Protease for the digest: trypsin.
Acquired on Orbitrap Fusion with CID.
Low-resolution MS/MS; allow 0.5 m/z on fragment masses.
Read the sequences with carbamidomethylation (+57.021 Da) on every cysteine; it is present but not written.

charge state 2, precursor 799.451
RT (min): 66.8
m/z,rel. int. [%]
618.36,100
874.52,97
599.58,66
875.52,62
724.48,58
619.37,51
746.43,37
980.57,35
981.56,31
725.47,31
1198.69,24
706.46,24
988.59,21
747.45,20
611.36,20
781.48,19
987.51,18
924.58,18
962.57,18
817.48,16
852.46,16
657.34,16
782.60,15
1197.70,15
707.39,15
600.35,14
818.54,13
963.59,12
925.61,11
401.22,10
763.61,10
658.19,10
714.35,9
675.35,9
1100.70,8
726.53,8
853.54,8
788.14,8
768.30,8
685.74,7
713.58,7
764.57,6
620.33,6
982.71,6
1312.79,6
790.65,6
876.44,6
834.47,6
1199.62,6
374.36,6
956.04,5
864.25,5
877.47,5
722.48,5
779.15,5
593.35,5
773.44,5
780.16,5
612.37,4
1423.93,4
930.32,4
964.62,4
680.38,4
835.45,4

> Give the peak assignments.
ion	m/z
y3	374.36
y5	618.36
y6	746.43
y7	817.48
y8	874.52
y9	987.51
y10	1100.70
y11	1197.70
y11²⁺	599.58
y12	1312.79
y12²⁺	657.34
y13²⁺	713.58
b4	401.22
b6	611.36
b7	724.48
b8	781.48
b9	852.46
b10	980.57
b14	1423.93
b6-H2O	593.35
b7-H2O	706.46
b9-H2O	834.47
b10-H2O	962.57
precursor-H2O²⁺	790.65
b6 13C	612.37
y5 13C	619.37
b7 13C	725.47
y6 13C	747.45
b9-H2O 13C	835.45
b9 13C	853.54
y8 13C	875.52

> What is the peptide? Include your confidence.
1. ATIDPLLGAQPFQAR (0.99)

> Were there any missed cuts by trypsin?
Zero missed sites.

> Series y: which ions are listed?
y3, y5, y6, y7, y8, y9, y10, y11, y12 and y13.

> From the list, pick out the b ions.
b4, b6, b7, b8, b9, b10 and b14.